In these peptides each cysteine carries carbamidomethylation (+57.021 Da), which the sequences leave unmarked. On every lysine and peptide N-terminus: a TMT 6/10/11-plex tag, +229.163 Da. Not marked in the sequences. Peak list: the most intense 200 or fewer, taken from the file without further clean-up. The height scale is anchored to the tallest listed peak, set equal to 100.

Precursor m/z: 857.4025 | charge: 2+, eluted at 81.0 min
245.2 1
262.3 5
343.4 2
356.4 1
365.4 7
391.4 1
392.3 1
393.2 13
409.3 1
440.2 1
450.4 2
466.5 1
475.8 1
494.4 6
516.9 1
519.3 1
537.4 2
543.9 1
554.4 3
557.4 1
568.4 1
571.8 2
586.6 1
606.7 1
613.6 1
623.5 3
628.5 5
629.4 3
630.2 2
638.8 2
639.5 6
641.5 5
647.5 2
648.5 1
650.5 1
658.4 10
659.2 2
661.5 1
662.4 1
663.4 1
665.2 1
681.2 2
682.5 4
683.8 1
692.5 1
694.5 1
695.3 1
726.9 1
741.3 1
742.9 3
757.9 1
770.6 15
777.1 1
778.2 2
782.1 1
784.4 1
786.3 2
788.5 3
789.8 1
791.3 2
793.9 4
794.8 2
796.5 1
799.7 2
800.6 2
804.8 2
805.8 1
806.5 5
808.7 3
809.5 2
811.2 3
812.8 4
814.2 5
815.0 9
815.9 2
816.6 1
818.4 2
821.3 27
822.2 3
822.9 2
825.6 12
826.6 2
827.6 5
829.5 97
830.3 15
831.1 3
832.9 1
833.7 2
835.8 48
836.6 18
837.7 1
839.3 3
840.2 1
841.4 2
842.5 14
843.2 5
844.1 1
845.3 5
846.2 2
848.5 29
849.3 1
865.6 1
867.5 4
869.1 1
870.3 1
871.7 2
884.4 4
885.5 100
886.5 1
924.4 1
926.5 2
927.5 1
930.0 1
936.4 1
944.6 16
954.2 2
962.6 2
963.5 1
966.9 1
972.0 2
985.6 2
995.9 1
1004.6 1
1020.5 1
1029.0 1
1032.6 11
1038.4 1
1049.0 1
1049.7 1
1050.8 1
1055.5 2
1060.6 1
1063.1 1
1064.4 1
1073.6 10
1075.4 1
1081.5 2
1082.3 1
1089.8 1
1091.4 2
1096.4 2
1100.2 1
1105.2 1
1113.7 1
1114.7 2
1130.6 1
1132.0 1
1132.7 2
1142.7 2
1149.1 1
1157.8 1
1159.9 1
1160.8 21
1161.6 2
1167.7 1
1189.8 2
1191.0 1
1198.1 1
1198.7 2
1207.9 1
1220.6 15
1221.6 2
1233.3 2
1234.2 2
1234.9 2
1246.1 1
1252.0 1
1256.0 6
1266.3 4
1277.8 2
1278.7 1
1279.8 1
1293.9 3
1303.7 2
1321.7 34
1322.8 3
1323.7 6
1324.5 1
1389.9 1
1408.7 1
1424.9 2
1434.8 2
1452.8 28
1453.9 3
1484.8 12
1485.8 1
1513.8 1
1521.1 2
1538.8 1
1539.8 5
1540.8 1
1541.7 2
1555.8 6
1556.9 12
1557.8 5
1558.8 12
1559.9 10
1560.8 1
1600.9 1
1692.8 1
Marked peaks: y2 (262.3), y4 (554.4), y5 (682.5), y6 (829.5), y7 (944.6), y8 (1073.6), y9 (1220.6), y10 (1321.7), b1 (393.2), b2 (494.4), b3 (641.5), b4 (770.6), b5 (885.5), b6 (1032.6), b7 (1160.8), b8 (1323.7), b9 (1452.8), b10 (1539.8), y7-H2O (926.5), b3-H2O (623.5), b5-H2O (867.5), a1 (365.4), parent-H2O^2 (848.5), y6+i (830.3), b5+i (886.5), b7+i (1161.6), y9+i (1221.6), y10+i (1322.8), b9+i (1453.9), b10+i (1540.8)
Best match: YTFEN[Deamidated]FQYESR - confident
PTMs: deamidation on N5 | Monoisotopic mass: 1712.7885 Da | Share of listed intensity explained: 50% | Bonds covered: 10 of 10 | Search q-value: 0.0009 | Species: Mus musculus

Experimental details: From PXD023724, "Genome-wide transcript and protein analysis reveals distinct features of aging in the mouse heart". organism=Mus musculus. The sample: strain: Diversity Outbred; material: heart; mixed in run: 10 mice of ages 6, 12 and 18 months, both sexes. Cleaved with trypsin. How were the spectra acquired? On Orbitrap Fusion, using CID. Fragment masses are of low resolution, good to about 0.5 m/z.